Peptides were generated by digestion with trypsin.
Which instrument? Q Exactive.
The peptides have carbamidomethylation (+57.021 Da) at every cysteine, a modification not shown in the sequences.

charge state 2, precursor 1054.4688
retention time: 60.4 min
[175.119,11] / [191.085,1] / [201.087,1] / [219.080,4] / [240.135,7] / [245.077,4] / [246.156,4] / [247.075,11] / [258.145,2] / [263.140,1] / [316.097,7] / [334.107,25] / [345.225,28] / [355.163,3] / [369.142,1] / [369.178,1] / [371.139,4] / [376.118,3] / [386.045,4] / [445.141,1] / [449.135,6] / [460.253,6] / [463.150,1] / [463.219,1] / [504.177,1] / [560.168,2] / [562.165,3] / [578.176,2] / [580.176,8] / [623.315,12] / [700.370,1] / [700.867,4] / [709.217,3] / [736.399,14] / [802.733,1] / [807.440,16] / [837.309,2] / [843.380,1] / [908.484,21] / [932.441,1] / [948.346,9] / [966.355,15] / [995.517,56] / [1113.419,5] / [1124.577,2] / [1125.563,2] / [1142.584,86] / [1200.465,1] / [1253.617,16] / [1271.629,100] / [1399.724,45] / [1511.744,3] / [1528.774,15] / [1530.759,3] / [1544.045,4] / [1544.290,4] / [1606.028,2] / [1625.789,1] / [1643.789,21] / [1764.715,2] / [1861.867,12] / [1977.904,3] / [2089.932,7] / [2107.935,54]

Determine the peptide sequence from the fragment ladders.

The precursor has m/z 1054.4688 and charge 2+, which gives a neutral mass of 2106.923 Da.

y series, read from the C-terminus, beginning at water plus a proton (19.018):
y1 175.119: +156.101 = R
y2 246.156: +71.037 = A
y3 345.225: +99.069 = V
y4 460.253: +115.028 = D
y5 623.315: +163.062 = Y
y6 736.399: +113.084 = L/I
y7 807.440: +71.041 = A
y8 908.484: +101.044 = T
y9 995.517: +87.033 = S
y10 1142.584: +147.067 = F
y11 1271.629: +129.045 = E
y12 1399.724: +128.095 = K
y13 1528.774: +129.050 = E
y14 1643.789: +115.015 = D
y16 1861.867: +218.078 = a gap, perhaps A + M(+15.99), or M + S
Mass difference, last y ion to MH+: 246.06 = a gap, perhaps D + M

b series, read from the N-terminus, starting from a proton (1.007):
b2 247.075: +246.068 = a gap, perhaps D + M
b3 334.107: +87.032 = S
b5 580.176: +246.069 = a gap, perhaps D + M
b6 709.217: +129.041 = E
b7 837.309: +128.092 = K
b8 966.355: +129.046 = E
b9 1113.419: +147.064 = F
b10 1200.465: +87.046 = S

Across the two ladders, b 334.107 to the complement of y 1643.789: 131.04 = M

So far the sequence reads (246.068 Da)SMDEKEFSTALYDVAR, with masses in place of the unread parts. Read L as L or I.

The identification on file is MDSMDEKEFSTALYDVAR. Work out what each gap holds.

MD accounts for the 246.068 gap (calc. 246.067).
Calculated mass 2106.924 Da; observed 2106.923 Da.

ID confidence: 0.99
Peak assignments: y1 = 175.119; a2 = 219.080; internal EK-H2O = 240.135; internal DE = 245.077; y2 = 246.156; b2 = 247.075; internal EK = 258.145; b3-H2O = 316.097; b3 = 334.107; y3 = 345.225; internal MDE = 376.118; internal DSMD = 449.135; y4 = 460.253; internal SMDE = 463.150; internal ALYD = 463.219; b5-H2O = 562.165; b5 = 580.176; y5 = 623.315; y12²⁺ = 700.370; b6 = 709.217; y6 = 736.399; y7 = 807.440; b7 = 837.309; y8 = 908.484; b8-H2O = 948.346; b8 = 966.355; y9 = 995.517; b9 = 1113.419; y10-H2O = 1124.577; y10-NH3 = 1125.563; y10 = 1142.584; b10 = 1200.465; y11-H2O = 1253.617; y11 = 1271.629; y12 = 1399.724; y13-NH3 = 1511.744; y13 = 1528.774; y14-H2O = 1625.789; y14 = 1643.789; y16 = 1861.867; precursor = 2107.935